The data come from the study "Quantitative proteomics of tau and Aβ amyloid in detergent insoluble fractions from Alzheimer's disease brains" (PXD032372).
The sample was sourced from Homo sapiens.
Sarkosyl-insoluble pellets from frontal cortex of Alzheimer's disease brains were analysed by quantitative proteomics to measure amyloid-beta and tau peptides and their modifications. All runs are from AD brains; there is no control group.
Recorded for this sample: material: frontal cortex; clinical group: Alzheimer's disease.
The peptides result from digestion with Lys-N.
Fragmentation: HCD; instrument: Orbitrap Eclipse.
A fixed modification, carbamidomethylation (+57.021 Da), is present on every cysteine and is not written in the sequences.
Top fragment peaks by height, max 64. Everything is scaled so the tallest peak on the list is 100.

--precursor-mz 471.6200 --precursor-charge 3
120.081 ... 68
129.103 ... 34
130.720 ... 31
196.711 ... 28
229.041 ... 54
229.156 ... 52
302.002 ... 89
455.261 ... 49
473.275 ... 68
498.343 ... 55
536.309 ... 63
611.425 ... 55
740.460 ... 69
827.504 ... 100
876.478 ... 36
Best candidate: KGSVTLSEIRLPL 99%
Calculated mass: 1411.8399 Da
Precursor error: -1.2 ppm
Source protein: Anillin (ANLN, Q9NQW6)
Protein positions: 801-813
Measured neutral mass: 1411.838 Da
Residues the ladder does not order: K1-T5, P12-L13
Fragment assignments: 827.504 [y7]; 740.460 [y6]; 473.275 [b5]; 536.309 [b10++]; 498.343 [y4]; 611.425 [y5]; 229.156 [y2]; 455.261 [b5-H2O]